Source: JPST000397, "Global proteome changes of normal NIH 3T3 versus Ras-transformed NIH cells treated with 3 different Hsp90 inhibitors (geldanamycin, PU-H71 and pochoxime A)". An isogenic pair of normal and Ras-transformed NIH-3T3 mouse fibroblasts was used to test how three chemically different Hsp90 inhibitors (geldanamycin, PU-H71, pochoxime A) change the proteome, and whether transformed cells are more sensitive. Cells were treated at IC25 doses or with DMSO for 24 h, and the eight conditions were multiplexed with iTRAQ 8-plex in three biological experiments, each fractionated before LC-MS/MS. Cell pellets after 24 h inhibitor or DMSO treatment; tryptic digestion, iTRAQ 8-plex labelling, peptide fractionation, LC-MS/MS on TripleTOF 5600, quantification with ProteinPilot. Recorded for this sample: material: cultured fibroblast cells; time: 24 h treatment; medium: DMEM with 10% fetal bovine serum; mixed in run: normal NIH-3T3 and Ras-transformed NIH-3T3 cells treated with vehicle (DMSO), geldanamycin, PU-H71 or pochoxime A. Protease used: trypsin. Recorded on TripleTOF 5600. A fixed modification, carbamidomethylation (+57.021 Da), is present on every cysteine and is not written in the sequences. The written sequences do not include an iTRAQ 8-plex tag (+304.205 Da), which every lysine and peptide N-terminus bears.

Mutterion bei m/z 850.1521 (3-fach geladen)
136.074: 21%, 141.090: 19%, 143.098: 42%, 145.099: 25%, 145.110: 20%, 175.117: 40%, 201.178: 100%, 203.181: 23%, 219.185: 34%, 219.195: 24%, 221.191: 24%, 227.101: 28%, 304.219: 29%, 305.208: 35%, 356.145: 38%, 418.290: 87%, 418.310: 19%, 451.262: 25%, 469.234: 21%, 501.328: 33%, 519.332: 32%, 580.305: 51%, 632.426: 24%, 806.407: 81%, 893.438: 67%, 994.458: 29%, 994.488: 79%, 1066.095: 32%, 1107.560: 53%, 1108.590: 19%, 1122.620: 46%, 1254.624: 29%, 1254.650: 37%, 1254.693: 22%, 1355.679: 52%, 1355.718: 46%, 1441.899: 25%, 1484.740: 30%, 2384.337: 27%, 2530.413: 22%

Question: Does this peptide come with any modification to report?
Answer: Nope.

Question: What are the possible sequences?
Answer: ITLKETFLTSPEELYR [very high, 99%]

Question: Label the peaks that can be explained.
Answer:
* 175.117 = y1
* 451.262 = y3
* 580.305 = y4
* 806.407 = y6
* 893.438 = y7
* 994.488 = y8
* 1107.560 = y9
* 1254.624 = y10
* 1355.679 = y11
* 1484.740 = y12
* 1066.095 = y15²⁺
* 418.290 = b1
* 632.426 = b3
* 1441.899 = b7
* 501.328 = b2-H2O
* 227.101 = internal-PE
* 356.145 = internal-PEE
* 136.074 = Y immonium

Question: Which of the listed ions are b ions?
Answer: b1, b3 and b7.

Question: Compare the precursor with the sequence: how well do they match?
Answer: Theoretical m/z 850.1543; mass error -2.5 ppm.